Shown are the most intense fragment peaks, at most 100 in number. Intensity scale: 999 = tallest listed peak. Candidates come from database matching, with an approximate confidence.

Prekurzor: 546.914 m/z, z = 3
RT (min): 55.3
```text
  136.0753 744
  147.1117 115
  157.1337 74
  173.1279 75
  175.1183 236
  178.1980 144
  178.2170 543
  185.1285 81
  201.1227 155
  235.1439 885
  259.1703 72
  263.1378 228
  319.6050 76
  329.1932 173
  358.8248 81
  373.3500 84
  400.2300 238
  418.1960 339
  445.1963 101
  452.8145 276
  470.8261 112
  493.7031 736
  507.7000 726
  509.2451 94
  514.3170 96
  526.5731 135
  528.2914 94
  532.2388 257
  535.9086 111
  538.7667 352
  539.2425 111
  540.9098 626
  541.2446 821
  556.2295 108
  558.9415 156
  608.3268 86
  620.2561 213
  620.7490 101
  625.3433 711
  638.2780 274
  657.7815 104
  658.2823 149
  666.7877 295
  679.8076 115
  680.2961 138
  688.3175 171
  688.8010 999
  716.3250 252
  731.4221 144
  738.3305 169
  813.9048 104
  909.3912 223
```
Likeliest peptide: YVTSAPMPEPQAPGR with a calcium ion in place of two protons (+37.947 Da) (unlocalised)
Confidence: high
Also possible: nothing close
Measured neutral mass: 1637.720 Da
Ions assigned: {"immonium Y": 136.0753, "internal VT-CO": 173.1279, "y_1": 175.1183, "internal VT": 201.1227, "a_2": 235.1439, "b_2": 263.1378, "y_3": 329.1932, "y_4": 400.2300, "y_8(2+)": 445.1963, "y_5": 528.2914, "precursor-H2O(3+)": 540.9098, "precursor-NH3(3+)": 541.2446, "y_6": 625.3433, "y_12(2+)": 638.2780, "y_13-NH3(2+)": 680.2961, "y_13(2+)": 688.8010, "y_14(2+)": 738.3305}

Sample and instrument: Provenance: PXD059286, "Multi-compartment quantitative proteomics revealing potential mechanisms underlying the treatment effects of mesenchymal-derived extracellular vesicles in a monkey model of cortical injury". Sample from Macaca mulatta. Sample conditions: material: depleted plasma; health: cortical injury of primary motor cortex; time: 14 days after injury (before second infusion). Protease used: trypsin. Measured on Orbitrap Fusion Lumos (HCD).